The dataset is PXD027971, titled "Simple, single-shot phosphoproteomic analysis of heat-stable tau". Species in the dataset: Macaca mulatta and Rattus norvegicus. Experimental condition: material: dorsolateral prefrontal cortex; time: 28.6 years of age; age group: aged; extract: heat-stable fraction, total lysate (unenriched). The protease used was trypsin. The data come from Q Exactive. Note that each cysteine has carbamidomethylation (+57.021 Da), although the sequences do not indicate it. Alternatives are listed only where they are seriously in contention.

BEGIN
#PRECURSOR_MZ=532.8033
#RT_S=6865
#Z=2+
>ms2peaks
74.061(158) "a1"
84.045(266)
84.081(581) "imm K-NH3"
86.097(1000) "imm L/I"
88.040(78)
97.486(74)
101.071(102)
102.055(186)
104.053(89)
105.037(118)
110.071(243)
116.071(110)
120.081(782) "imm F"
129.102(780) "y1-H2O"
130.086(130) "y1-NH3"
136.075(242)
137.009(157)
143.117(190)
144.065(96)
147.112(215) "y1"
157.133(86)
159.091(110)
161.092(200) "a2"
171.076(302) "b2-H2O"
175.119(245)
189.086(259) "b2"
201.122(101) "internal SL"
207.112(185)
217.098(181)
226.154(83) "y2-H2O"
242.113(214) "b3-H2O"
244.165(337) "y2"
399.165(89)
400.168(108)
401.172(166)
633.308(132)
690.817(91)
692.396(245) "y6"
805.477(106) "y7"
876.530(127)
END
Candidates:
* TSALTFSLPK	firm, 99%
Mass error: +0.6 ppm | Share of listed intensity explained: 61% | Backbone bonds with an ion: 5 of 9 | Residues whose order the peaks leave open: T1-S2, T5-L8